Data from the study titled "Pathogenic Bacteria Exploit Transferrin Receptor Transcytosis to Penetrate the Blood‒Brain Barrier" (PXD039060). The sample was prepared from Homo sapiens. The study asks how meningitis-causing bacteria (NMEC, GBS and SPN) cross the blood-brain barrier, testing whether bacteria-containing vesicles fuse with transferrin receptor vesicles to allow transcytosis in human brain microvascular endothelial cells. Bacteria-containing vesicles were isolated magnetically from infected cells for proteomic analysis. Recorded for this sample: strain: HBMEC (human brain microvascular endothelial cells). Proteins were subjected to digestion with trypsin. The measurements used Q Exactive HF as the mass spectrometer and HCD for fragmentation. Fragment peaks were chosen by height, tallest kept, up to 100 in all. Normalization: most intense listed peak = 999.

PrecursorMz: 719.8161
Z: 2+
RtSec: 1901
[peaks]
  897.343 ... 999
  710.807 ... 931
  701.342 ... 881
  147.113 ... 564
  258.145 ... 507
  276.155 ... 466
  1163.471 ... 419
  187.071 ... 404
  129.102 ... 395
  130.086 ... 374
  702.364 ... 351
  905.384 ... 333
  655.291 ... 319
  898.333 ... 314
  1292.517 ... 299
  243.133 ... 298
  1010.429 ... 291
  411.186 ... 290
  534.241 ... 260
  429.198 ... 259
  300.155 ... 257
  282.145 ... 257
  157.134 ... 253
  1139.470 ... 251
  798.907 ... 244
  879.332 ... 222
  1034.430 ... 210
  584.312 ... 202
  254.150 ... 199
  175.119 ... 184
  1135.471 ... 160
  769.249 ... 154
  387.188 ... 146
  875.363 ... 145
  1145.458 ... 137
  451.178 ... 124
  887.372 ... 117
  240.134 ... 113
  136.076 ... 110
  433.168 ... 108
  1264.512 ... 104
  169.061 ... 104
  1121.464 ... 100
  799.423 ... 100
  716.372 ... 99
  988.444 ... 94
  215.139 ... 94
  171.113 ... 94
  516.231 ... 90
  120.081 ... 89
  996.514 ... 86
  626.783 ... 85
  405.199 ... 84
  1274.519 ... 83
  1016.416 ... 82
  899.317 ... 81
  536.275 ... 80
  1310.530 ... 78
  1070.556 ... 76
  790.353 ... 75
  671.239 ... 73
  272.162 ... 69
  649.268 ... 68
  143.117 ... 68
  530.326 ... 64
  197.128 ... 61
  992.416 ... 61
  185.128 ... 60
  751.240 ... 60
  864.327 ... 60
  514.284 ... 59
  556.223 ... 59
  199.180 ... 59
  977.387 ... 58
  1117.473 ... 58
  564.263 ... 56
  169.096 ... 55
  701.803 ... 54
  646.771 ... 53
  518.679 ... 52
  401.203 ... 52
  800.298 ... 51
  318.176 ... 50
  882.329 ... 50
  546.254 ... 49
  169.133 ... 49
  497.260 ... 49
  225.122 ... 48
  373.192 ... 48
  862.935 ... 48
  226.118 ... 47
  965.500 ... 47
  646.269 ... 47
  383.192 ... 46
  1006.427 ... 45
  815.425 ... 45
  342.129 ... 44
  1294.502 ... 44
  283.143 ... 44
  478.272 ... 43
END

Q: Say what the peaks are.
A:
y1 +K	147.113
y2 +E	276.155
y3 +E	405.199
y4 +E	534.241
y10^2	655.291
b7	905.384
b8 +E	1034.430
b9 +E	1163.471
b10 +E	1292.517
b10^2	646.771
y1-H2O	129.102
y1-NH3	130.086
y2-H2O	258.145
y3-H2O	387.188
y4-H2O	516.231
y5-NH3	646.269
b7-H2O	887.372
b8-H2O	1016.416
b9-H2O	1145.458
b10-H2O	1274.519
precursor-H2O^2	710.807

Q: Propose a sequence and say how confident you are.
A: EM(ox)KEELEEEEK 90%

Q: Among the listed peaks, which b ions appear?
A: b7, b8, b9 and b10.

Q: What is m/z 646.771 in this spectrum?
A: The peak at m/z 646.771 comes from b10^2, that is, the first 10 residues (EMKEELEEEE), charge 2+.

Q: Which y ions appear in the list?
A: y1, y2, y3, y4 and y10.

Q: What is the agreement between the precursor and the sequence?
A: m/z calculated: 719.8163. Resulting error: -0.3 ppm.